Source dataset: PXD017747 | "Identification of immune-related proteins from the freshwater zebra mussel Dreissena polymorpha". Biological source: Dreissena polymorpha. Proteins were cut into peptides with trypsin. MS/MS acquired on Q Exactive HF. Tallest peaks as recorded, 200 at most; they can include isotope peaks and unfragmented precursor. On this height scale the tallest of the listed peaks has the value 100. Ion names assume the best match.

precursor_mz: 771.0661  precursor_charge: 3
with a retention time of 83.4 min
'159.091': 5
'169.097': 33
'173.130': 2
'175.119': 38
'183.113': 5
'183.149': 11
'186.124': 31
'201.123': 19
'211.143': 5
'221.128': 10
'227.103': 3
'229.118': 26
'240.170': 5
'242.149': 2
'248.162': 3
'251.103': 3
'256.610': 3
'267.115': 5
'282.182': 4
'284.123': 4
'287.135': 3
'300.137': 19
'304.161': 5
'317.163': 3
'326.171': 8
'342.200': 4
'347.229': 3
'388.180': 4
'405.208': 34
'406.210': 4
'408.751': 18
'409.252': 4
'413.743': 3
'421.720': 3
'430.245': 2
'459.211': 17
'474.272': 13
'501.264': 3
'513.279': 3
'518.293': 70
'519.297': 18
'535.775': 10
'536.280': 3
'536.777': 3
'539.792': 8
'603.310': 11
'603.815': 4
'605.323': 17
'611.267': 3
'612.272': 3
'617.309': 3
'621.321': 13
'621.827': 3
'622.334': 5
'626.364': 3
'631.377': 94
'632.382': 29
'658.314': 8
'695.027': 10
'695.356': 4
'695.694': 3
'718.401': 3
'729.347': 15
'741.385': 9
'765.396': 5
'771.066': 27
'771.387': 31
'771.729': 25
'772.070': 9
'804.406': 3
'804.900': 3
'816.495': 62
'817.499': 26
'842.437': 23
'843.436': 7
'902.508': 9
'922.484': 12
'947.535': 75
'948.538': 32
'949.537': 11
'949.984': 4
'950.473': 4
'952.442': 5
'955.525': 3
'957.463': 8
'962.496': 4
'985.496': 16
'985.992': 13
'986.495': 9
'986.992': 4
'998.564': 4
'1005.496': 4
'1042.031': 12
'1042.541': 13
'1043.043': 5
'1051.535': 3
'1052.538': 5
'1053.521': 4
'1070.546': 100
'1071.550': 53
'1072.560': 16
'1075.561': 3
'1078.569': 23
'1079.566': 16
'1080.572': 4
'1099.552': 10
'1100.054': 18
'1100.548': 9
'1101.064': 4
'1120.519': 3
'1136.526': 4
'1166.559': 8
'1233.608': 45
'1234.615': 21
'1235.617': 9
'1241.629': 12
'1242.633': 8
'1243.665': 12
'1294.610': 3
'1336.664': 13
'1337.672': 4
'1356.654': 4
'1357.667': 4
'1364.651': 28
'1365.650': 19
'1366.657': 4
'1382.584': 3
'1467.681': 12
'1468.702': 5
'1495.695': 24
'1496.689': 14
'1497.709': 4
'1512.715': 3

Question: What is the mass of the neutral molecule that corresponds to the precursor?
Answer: The neutral mass is 2310.176 Da, from (m/z − 1.00728) × 3.

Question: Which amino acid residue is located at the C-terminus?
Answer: Arginine, i.e. R.

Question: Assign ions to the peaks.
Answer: 175.12 y1 +R, 304.16 y2 +E, 405.21 y3 +T, 518.29 y4 +L, 631.38 y5 +I, 816.50 y6 +K[Carbamidomethyl], 408.75 y6(2+), 947.54 y7 +M, 474.27 y7(2+), 1078.57 y8 +M, 539.79 y8(2+), 1241.63 y9 +Y, 621.32 y9(2+), 1356.65 y10 +D, 949.98 y15(2+), 985.50 y16(2+) +A, 1042.03 y17(2+) +L, 695.03 y17(3+), 1099.55 y18(2+) +D, 229.12 b2 +LD, 342.20 b3 +L, 626.36 b6 +AGR, 741.39 b7 +D, 955.53 b9 +LT, 1070.55 b10 +D, 535.78 b10(2+), 1233.61 b11 +Y, 617.31 b11(2+), 1364.65 b12 +M, 1495.70 b13 +M, 287.14 y2-NH3, 388.18 y3-NH3, 501.26 y4-NH3, 1052.54 b10-H2O, 1053.52 b10-NH3, 201.12 a2, 1336.66 a12, 765.40 p-NH3(3+), 771.07 p(3+), 242.15 internal LAG, 317.16 internal MK[Carbamidomethyl], 430.25 internal MK[Carbamidomethyl]I, 611.27 internal YMMK[Carbamidomethyl], 406.21 y3 isotope, 409.25 y6(2+) isotope, 519.30 y4 isotope, 536.28 b10(2+) isotope, 536.78 b10(2+) 2nd isotope, 621.83 y9(2+) isotope, 632.38 y5 isotope, 695.36 y17(3+) isotope, 695.69 y17(3+) 2nd isotope, 817.50 y6 isotope, 948.54 y7 isotope, 949.54 y7 2nd isotope, 985.99 y16(2+) isotope, 986.50 y16(2+) 2nd isotope, 986.99 y16(2+) 3rd isotope, 1042.54 y17(2+) isotope, 1043.04 y17(2+) 2nd isotope, 1071.55 b10 isotope, 1072.56 b10 2nd isotope, 1079.57 y8 isotope, 1080.57 y8 2nd isotope, 1100.05 y18(2+) isotope, 1100.55 y18(2+) 2nd isotope, 1234.62 b11 isotope, 1235.62 b11 2nd isotope, 1242.63 y9 isotope, 1337.67 a12 isotope, 1357.67 y10 isotope, 1365.65 b12 isotope, 1366.66 b12 2nd isotope, 1496.69 b13 isotope

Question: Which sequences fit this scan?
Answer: LDLAGRDLTDYMMK[Carbamidomethyl]ILTER (good, 90%)